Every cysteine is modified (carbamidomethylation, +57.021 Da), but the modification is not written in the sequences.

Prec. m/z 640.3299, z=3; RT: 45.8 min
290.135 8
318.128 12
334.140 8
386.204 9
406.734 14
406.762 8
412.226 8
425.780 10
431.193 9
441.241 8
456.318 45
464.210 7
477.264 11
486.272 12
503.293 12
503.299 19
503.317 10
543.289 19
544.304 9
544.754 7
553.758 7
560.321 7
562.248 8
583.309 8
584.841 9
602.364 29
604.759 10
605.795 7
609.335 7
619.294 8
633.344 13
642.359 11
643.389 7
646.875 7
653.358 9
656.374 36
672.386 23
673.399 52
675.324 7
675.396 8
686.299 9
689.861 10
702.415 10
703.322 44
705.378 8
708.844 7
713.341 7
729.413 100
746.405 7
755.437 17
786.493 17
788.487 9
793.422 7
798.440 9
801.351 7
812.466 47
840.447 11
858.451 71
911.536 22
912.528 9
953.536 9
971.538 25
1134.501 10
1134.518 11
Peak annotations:
- 290.135: a2
- 318.128: b2
- 334.140: int. FAD
- 386.204: int. ISNA
- 431.193: int. PFAD
- 486.272: y4-NH3
- 503.299: y4
- 560.321: y10 2+
- 602.364: y5
- 656.374: y6-NH3
- 673.399: y6
- 686.299: b6-NH3
- 703.322: b6
- 786.493: y7
First choice: MWISNAPFADIAVVWAK
Certainty: highly likely
Other possibilities: -
PTMs: none
Formula: C92H135N21O22S
Calculated monoisotopic mass: 1917.9811 Da
Error: -6.9 ppm
Matched intensity: 27%
Cleavages seen: 7 of 16
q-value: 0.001
Order taken from the database: M1-W2, I3-A6, F8-D10, V14-K17

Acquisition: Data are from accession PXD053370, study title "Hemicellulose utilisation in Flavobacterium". The sample is from Flavobacterium sp. F52. Conditions of this sample: strain: DSM2064 (UW101); material: whole cells; medium: minimal A medium with xyloglucan. The enzyme used for digestion was trypsin. The experiment used Orbitrap Fusion as its mass spectrometer.